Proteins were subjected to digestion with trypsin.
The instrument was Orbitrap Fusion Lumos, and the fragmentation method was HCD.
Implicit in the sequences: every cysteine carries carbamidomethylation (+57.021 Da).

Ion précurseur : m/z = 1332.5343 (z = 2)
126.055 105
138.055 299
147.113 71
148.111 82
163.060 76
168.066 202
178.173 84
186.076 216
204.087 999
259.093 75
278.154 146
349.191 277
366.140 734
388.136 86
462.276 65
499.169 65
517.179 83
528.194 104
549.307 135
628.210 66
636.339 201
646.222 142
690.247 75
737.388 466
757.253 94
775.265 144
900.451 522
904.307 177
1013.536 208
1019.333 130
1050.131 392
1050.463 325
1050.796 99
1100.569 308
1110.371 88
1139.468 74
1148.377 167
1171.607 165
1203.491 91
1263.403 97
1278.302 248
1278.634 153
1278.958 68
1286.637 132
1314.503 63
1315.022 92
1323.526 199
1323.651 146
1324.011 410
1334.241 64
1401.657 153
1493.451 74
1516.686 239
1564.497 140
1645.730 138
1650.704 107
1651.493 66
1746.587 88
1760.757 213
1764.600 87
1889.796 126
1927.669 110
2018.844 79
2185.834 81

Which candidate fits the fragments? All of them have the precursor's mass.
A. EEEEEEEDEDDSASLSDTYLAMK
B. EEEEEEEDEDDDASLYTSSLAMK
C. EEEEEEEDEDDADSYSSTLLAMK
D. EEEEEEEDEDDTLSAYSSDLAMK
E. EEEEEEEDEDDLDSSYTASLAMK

B; EEEEEEEDEDDDASLYTSSLAMK. Counting the matched b and y ions gives 21 for A, 32 for B, 25 for C, 21 for D and 22 for E.

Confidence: 0.99
Peaks accounted for: 147.113 y(1), 278.154 y(2), 349.191 y(3), 462.276 y(4), 549.307 y(5), 636.339 y(6), 737.388 y(7), 900.451 y(8), 1013.536 y(9), 1100.569 y(10), 1171.607 y(11), 1286.637 y(12), 1401.657 y(13), 1516.686 y(14), 1645.730 y(15), 1760.757 y(16), 1889.796 y(17), 2018.844 y(18), 1203.491 y(21)^2, 259.093 b(2), 388.136 b(3), 517.179 b(4), 646.222 b(5), 775.265 b(6), 904.307 b(7), 1019.333 b(8), 1148.377 b(9), 1263.403 b(10), 1493.451 b(12), 1564.497 b(13), 1764.600 b(15), 1927.669 b(16), 499.169 b(4)-H2O, 628.210 b(5)-H2O, 757.253 b(6)-H2O, 1746.587 b(15)-H2O, 1323.526 parent-H2O^2, 1324.011 parent-NH3^2